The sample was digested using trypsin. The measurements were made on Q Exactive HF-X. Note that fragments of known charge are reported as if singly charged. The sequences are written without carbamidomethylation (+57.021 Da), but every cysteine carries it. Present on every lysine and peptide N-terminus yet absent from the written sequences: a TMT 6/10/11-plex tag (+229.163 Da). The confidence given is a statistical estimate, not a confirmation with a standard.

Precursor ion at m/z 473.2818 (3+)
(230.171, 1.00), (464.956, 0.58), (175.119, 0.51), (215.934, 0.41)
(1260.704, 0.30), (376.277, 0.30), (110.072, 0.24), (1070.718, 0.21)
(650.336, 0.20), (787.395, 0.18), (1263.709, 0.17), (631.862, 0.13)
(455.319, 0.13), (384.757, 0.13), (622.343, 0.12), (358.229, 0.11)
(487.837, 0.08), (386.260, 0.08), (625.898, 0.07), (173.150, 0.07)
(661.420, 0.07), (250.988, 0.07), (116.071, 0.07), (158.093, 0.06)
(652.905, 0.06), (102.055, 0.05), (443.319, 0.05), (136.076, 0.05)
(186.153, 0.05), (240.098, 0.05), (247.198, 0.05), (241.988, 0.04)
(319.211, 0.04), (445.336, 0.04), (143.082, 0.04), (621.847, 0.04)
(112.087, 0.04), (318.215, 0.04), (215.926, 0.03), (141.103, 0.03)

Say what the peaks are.
175.119 y1+ +R, 384.757 y4++ +HVK, 358.229 b1+ +Q, 650.336 b3+ +YE, 787.395 b4+ +H, 158.093 y1-NH3+, 622.343 a3+, 102.055 imm E, 110.072 imm H, 112.087 imm R-NH3, 136.076 imm Y, 230.171 cleaved tag

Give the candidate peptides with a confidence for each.
QYEHVKR
Conf.: 0.90
Other possibilities: none in contention

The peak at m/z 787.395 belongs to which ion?
Peak at m/z 787.395, assigned b4+: the first 4 residues (QYEH), charge 1+.